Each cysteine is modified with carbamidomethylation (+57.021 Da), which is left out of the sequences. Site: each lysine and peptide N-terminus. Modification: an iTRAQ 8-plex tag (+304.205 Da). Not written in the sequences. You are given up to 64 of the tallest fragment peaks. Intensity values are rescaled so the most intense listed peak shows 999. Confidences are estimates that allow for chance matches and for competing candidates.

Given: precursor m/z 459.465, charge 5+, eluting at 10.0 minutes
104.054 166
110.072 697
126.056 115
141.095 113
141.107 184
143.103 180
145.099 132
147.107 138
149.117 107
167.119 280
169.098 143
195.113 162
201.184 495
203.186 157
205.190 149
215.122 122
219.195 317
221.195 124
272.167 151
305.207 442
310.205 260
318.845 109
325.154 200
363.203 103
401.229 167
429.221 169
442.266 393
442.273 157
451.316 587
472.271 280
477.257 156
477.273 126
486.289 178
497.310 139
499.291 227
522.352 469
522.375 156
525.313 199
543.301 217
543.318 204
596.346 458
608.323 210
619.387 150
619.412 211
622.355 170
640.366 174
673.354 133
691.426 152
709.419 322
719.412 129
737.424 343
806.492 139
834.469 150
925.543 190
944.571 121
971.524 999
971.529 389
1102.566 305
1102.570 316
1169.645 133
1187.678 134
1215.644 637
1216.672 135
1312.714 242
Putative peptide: HTPPPHMIPPPPAPAK (99%)
PTMs: only the fixed ones
Matched intensity: 41%
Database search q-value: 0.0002
Observed mass: 2292.289 Da
Stretches of unproven order: P10-A13
Matched peaks:
- 104.054: immonium M
- 110.072: immonium H
- 272.167: b2++
- 310.205: y3++
- 363.203: int(PPPA)
- 429.221: int(PPPH)
- 442.273: b1
- 451.316: y1
- 477.273: b6-H2O++
- 522.352: y2
- 525.313: b2-H2O
- 543.318: b2
- 608.323: b8++
- 619.412: y3
- 622.355: b3-H2O
- 640.366: b3
- 719.412: b4-H2O
- 737.424: b4
- 834.469: b5
- 971.529: b6
- 1102.570: b7
- 1215.644: b8
- 1312.714: b9

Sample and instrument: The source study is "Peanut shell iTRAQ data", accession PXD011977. organism=Arachis hypogaea. The sample: run type: fraction series; material: shell; extract: high-pH reversed-phase peptide fraction; itraq channels: mixed treatment conditions. Digest: trypsin. The data come from TripleTOF 5600.